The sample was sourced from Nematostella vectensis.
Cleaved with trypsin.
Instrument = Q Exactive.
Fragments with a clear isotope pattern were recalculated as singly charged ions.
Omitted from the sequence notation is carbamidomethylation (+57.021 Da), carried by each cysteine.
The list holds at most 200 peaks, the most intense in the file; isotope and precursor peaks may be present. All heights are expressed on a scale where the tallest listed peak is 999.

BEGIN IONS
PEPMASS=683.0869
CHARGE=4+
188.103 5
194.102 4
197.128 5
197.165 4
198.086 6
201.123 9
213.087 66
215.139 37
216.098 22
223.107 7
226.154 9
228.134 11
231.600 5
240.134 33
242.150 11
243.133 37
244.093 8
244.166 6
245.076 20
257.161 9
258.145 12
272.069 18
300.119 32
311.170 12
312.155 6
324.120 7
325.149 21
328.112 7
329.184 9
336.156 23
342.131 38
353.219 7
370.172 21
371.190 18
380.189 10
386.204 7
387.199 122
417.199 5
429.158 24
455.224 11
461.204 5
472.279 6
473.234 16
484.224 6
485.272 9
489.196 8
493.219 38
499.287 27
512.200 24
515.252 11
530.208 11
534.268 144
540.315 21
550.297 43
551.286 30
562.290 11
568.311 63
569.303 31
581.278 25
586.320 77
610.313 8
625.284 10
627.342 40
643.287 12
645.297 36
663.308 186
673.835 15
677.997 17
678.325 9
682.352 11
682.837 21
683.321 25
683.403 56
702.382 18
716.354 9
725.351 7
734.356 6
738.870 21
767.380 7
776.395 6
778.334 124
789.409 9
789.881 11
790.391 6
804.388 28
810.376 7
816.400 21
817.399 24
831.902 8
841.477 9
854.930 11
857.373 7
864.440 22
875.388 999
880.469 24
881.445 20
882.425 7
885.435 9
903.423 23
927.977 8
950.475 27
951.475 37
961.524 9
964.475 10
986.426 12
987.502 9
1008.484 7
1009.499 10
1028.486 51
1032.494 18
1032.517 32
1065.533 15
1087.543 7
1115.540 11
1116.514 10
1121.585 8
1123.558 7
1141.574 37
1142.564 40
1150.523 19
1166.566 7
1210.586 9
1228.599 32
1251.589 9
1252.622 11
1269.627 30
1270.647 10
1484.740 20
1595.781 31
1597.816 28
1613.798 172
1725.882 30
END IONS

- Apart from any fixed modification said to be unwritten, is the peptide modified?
  No modification to report.

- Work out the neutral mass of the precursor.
  2728.318 Da [(m/z − 1.00728) × 4].

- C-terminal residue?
  R = arginine.

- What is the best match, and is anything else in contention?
  EKNTLPSDETIKQELQPDEFPDR
Chance of being right: 99%
Lower-ranked matches: none

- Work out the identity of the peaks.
  188.103 int(NT-CO); 194.102 y3++; 197.128 int(TL-H2O); 198.086 int(NT-H2O); 213.087 int(PD); 215.139 int(TL); 216.098 int(NT); 240.134 b2-H2O; 242.150 int(LQ); 243.133 int(EL); 245.076 int(DE); 257.161 int(KQ); 258.145 b2; 300.119 int(PSD); 311.170 int(NTL-H2O); 324.120 int(PDE-H2O); 329.184 int(NTL); 342.131 int(PDE); 370.172 y3-NH3; 371.190 int(QEL); 386.204 int(KQE); 387.199 y3; 429.158 int(PSDE); 455.224 b4-H2O; 472.279 int(ETIK); 473.234 b4; 489.196 int(PDEF); 493.219 y8-H2O++; 499.287 int(IKQE); 530.208 int(PSDET); 534.268 y4; 568.311 b5-H2O; 586.320 b5; 645.297 y5-H2O; 663.308 y5; 734.356 b13-NH3++; 778.334 y6; 854.930 b15-H2O++; 857.373 y7-H2O; 875.388 y7; 885.435 b8; 927.977 b16++; 986.426 y8-NH3; 1116.514 y9; 1210.586 b11-H2O; 1228.599 b11; 1484.740 b13; 1595.781 b14-H2O; 1613.798 b14

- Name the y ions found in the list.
  y3, y4, y5, y6, y7 and y9.

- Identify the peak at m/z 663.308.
  m/z 663.308 is assigned as y5, that is, the last 5 residues (EFPDR), charge 1+.